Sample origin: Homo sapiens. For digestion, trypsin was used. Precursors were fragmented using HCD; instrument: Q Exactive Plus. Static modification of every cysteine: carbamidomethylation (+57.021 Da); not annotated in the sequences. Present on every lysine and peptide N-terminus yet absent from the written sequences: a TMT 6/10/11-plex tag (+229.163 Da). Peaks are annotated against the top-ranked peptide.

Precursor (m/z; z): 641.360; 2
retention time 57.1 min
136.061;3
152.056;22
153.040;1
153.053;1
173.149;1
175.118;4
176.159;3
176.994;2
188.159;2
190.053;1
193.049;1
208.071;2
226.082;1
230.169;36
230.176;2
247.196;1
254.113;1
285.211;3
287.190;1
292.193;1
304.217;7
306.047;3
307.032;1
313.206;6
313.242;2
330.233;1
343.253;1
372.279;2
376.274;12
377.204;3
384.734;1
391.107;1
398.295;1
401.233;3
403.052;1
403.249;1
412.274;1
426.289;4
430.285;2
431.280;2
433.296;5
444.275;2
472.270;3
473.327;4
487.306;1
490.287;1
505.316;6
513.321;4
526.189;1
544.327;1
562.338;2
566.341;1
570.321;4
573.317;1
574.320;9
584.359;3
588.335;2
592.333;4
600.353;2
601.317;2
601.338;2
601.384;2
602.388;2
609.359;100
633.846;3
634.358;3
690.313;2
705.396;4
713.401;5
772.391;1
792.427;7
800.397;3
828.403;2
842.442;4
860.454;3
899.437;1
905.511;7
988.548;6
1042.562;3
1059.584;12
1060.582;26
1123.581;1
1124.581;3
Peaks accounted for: 376.274 y1+; 505.316 y2+; 634.358 y3+; 705.396 y4+; 792.427 y5+; 905.511 y6+; 377.204 b1+; 490.287 b2+; 487.306 y2-H2O+; 426.289 b2-CH4SO+; 513.321 b3-CH4SO+; 584.359 b4-CH4SO+; 713.401 b5-CH4SO+; 842.442 b6-CH4SO+; 609.359 precursor-CH4SO++; 230.169 intact tag
Peptide matches:
- M[+15.9949]LSAEEK | high, 90%
Bond coverage: 6 of 6 | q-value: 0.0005 | From protein: Hemoglobin fetal subunit beta (P02081) | Protein's organism: Bos taurus | Measured neutral mass: 1280.705 Da